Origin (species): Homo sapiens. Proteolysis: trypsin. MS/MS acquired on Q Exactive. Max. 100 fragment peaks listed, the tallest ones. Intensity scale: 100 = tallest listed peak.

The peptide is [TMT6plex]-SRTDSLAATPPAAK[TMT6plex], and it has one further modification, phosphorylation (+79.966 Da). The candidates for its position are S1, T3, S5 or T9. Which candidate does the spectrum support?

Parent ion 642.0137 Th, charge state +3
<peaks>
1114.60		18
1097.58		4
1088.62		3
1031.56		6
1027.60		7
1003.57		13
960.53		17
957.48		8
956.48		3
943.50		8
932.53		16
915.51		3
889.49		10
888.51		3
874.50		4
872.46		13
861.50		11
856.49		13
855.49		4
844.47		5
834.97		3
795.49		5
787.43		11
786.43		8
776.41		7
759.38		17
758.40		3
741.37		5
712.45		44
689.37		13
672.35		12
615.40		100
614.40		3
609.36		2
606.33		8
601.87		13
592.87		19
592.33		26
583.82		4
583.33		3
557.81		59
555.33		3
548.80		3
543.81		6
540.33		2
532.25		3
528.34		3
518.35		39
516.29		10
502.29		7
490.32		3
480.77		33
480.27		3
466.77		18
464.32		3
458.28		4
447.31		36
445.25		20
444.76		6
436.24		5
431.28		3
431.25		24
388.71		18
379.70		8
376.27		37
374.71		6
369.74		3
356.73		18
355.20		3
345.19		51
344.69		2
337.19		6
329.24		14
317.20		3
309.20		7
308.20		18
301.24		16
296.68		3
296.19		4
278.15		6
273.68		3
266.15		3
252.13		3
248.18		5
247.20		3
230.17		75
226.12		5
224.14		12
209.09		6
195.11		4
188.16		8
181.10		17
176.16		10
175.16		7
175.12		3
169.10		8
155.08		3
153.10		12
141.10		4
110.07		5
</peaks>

T9 fits b5++ at 388.71, b6++ at 445.25 and b7++ at 480.77; the alternative, S5, fails to. Putting the modification on T9 matches b4++ at 345.19, b6++ at 445.25 and b7++ at 480.77; putting it on T3 does not. The site that agrees with b4++ at 345.19, b6++ at 445.25 and b7++ at 480.77 is T9 and not S1. The modified site is T9, giving [TMT6plex]-SRTDSLAAT[Phospho]PPAAK[TMT6plex].

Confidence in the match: confident, 99%
What each peak is: internal PA-CO (141.10) | internal PA (169.10) | internal PP (195.11) | tag ion (230.17) | internal PPA (266.15) | y4++ (308.20) | b1 (317.20) | internal PPAA (337.19) | b4++ (345.19) | y5++ (356.73) | y1 (376.27) | b5-H2O++ (379.70) | b5++ (388.71) | b6-H2O++ (436.24) | b6++ (445.25) | y2 (447.31) | b7++ (480.77) | b8++ (516.29) | y3 (518.35) | b9-H3PO4++ (557.81) | b10-H3PO4++ (606.33) | prec-H3PO4+++ (609.36) | y4 (615.40) | b4-NH3 (672.35) | b4 (689.37) | y5 (712.45) | b5-H2O (758.40) | b5-NH3 (759.38) | b5 (776.41) | y6-H3PO4 (795.49) | a6 (861.50) | b6-NH3 (872.46) | b6 (889.49) | a7 (932.53) | b7-NH3 (943.50) | b7 (960.53) | a8 (1003.57) | b8 (1031.56) | b9-H3PO4 (1114.60)